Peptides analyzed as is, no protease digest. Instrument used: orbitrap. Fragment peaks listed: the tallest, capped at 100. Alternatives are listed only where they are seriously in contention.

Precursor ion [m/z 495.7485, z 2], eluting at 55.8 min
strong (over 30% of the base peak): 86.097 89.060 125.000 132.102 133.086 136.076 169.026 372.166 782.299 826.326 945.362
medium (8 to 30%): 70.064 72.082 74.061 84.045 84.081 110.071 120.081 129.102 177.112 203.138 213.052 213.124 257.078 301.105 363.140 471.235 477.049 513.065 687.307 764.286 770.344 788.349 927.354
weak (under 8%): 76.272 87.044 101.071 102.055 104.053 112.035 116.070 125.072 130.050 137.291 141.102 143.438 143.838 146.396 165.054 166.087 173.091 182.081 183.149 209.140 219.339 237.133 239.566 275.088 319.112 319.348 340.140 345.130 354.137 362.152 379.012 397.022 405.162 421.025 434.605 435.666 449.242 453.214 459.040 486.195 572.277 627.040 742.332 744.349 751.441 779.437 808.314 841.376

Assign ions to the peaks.
y1 132.10; y2 203.14; b3 372.17; b4 471.24; b5 572.28; b6 687.31; b7 788.35; b7-H2O 770.34; b8-H2O 841.38; Imm-V 72.08; Imm-T 74.06; Imm-L/I 86.10; Imm-H 110.07; Imm-Y 136.08

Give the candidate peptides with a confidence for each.
#1 AYHVTDTAL: near certain